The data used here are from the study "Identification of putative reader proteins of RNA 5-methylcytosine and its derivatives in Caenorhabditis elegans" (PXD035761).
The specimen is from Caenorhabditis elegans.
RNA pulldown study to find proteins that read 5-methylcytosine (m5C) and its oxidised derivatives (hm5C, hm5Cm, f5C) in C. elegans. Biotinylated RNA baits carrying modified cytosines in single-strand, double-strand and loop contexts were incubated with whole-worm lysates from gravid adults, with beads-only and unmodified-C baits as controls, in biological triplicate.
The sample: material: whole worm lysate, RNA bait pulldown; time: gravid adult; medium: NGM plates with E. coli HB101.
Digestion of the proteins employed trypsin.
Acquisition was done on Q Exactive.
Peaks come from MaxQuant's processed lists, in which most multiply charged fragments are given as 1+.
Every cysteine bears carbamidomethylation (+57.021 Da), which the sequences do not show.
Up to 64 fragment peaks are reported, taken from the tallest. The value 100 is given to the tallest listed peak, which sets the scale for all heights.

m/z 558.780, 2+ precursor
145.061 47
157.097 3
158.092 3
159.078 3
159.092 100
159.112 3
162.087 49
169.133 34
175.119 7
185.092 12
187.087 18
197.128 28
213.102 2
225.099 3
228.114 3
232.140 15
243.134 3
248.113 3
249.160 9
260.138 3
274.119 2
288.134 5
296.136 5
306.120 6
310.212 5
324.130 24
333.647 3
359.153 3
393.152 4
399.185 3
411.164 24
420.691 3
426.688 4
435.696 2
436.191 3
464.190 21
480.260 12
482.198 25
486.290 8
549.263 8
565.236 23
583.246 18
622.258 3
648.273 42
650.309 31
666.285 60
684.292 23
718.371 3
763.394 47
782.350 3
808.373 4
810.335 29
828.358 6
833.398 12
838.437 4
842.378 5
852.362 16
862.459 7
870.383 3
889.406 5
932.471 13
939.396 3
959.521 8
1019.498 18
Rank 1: PSVDVDELSR, 75%; alternatively other, 25%
Observed mass: 1115.545 Da
Marked peaks: 175.119 y1 +R, 718.371 y6, 833.398 y7 +D, 932.471 y8 +V, 1019.498 y9 +S, 185.092 b2 +PS, 399.185 b4 +VD, 158.092 y1-NH3, 157.097 a2